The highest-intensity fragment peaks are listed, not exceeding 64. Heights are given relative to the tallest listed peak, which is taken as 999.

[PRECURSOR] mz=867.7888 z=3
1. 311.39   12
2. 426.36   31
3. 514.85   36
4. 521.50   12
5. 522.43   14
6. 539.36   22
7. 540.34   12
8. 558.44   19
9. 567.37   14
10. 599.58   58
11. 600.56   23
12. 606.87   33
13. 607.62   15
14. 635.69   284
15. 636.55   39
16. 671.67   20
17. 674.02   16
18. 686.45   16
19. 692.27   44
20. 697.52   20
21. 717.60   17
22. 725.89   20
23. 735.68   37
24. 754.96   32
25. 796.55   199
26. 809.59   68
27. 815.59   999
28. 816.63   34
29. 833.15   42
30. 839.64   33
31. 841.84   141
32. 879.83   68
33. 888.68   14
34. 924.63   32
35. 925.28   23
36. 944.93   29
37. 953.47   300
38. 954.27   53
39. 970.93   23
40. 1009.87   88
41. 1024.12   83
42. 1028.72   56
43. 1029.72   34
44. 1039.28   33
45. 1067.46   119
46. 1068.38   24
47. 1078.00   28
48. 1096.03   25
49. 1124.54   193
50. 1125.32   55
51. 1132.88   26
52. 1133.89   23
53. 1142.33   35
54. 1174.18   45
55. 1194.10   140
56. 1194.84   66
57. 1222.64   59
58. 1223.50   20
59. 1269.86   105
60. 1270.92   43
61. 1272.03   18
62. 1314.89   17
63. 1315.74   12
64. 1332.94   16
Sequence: ASPVNDIFC[Carbamidomethyl]QSLPGSPFK[Carbamidomethyl]PLTLR
Match probability: 70%
Identified fragments:
599.58  y5
600.56  y5 13C
635.69  y11^2
692.27  y12^2
815.59  y21^3
879.83  y15^2
953.47  y16^2
1009.87  y17^2
1028.72  y8
1029.72  y8 13C
1067.46  y18^2
1124.54  y19^2
1269.86  y11
1270.92  y11 13C

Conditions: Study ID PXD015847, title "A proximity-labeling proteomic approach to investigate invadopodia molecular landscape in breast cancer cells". Source species: Homo sapiens. Sample conditions: strain: MDA-MB-231; material: cells; extract: avidin pulldown of biotinylated proteins. For digestion, trypsin was used. The instrument used was LTQ Orbitrap Velos. The fragment scans are low resolution (about ±0.5 m/z).